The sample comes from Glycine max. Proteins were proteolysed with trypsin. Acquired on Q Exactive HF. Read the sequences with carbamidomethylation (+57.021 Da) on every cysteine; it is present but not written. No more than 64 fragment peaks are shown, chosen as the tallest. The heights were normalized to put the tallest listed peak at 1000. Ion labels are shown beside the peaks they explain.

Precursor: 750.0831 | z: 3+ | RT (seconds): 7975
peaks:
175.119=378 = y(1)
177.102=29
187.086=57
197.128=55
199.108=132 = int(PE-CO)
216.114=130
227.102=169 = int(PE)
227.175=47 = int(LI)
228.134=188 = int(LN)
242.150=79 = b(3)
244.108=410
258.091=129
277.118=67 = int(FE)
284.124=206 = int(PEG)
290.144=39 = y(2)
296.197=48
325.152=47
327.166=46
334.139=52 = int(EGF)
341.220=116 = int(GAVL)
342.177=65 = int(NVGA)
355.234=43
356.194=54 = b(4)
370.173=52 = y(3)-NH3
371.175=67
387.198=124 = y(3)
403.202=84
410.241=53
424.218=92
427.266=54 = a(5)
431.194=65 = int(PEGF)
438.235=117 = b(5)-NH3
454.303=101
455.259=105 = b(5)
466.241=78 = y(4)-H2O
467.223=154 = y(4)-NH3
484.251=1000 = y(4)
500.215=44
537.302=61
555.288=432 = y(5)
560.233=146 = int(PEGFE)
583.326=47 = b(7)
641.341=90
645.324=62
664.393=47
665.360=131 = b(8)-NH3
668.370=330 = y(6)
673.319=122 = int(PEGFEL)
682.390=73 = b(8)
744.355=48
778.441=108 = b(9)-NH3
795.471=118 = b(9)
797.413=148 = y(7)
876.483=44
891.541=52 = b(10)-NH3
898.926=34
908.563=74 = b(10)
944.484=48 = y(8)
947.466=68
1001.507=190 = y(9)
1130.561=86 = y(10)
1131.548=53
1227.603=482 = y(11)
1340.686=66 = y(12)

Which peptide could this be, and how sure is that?
GALNVGAVLILPEGFELAPPDR [almost certain]

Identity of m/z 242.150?
The peak at m/z 242.150 is assigned to b(3), which represents the first 3 residues (GAL), charge 1+.

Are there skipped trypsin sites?
It has none.

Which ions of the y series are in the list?
y1, y2, y3, y4, y5, y6, y7, y8, y9, y10, y11 and y12.